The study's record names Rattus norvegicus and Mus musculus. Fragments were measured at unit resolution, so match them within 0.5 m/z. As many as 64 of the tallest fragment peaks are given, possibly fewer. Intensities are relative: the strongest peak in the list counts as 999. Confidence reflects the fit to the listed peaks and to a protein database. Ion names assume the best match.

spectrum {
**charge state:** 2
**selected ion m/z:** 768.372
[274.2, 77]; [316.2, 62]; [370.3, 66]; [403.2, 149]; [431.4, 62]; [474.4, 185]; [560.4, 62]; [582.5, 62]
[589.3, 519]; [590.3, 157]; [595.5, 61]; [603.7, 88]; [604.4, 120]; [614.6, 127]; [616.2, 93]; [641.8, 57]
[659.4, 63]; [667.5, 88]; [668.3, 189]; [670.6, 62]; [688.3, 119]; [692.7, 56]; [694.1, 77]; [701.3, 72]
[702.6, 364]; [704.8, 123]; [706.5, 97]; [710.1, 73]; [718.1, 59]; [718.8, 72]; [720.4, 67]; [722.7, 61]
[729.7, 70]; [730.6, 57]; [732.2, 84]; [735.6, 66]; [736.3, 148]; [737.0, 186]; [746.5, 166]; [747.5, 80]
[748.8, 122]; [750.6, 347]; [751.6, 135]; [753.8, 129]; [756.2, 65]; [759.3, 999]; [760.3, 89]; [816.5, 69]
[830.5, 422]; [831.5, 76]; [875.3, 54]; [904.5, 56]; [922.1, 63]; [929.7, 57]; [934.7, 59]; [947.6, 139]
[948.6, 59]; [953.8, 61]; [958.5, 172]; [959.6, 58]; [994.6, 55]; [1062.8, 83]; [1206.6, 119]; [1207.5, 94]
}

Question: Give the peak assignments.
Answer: 274.2: y(2), 403.2: y(3), 474.4: y(4), 589.3: y(5), 702.6: y(6), 830.5: y(8), 958.5: y(9), 1206.6: y(11), 668.3: y(12)²⁺, 718.1: y(13)²⁺, 431.4: b(4), 706.5: b(6), 947.6: b(9), 560.4: b(5)-H2O, 688.3: b(6)-H2O, 816.5: b(8)-H2O, 929.7: b(9)-H2O, 759.3: prec-H2O²⁺, 590.3: y(5) iso1, 831.5: y(8) iso1, 948.6: b(9) iso1, 959.6: y(9) iso1, 1207.5: y(11) iso1

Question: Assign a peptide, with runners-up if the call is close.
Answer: TVETM(ox)QGALDAEVR (prob. 99%)

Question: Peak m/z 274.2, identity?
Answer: The peak at m/z 274.2 is y(2): the last 2 residues (VR), charge 1+.

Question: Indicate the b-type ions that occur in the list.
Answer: b4, b6 and b9.

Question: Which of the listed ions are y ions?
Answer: y2, y3, y4, y5, y6, y8, y9, y11, y12 and y13.

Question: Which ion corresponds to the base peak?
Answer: m/z 759.3 is due to prec-H2O²⁺, that is, the whole peptide after loss of water.